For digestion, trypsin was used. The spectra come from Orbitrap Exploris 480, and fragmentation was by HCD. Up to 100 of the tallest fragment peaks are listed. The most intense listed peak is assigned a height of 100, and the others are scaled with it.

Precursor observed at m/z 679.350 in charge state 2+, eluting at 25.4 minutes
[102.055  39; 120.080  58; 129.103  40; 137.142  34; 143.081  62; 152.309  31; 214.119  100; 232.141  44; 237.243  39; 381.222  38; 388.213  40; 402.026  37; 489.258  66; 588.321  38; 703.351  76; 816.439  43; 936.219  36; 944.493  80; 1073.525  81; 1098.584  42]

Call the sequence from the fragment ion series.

The neutral mass is 1356.685 Da for the 2+ precursor at m/z 679.350.

y-ion ladder, read starting at the C-terminus, from H2O plus a proton (19.018):
y2 232.141: +213.123 = possibly G + R, or N + V (order not shown)
y4 489.258: +257.117 = possibly A + W, or E + Q (order not shown)
y5 588.321: +99.063 = V
y6 703.351: +115.030 = D
y7 816.439: +113.088 = L/I
y8 944.493: +128.054 = Q
y9 1073.525: +129.032 = E
Mass difference, last y ion to MH+: 284.17 = possibly Q + R (order not shown)

From a start of one proton (1.007), the b ions read from the N-terminal end:
b2 143.081: +142.074 = tentatively A + A
b3 214.119: +71.038 = A

Across the two ladders, b 214.119 to the complement of y 1073.525: 71.06 = A

These steps get as far as (142.074 Da)AAEQLDV(257.117 Da)(213.123 Da), leaving the gaps open. Each L may be isoleucine.

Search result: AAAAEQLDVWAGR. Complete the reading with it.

- AA: calculated 142.074, observed 142.074
- WA: calculated 257.116, observed 257.117
- GR: calculated 213.123, observed 213.123
The whole peptide comes to 1356.679 Da, against 1356.685 measured.

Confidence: high, 90%
Peak annotations:
- b(3), 214.119
- y(9), 1073.525
- y(8), 944.493
- y(6), 703.351
- y(4), 489.258
- b(2), 143.081
- y(2), 232.141
- y(7), 816.439
- Imm-E, 102.055
- y(5), 588.321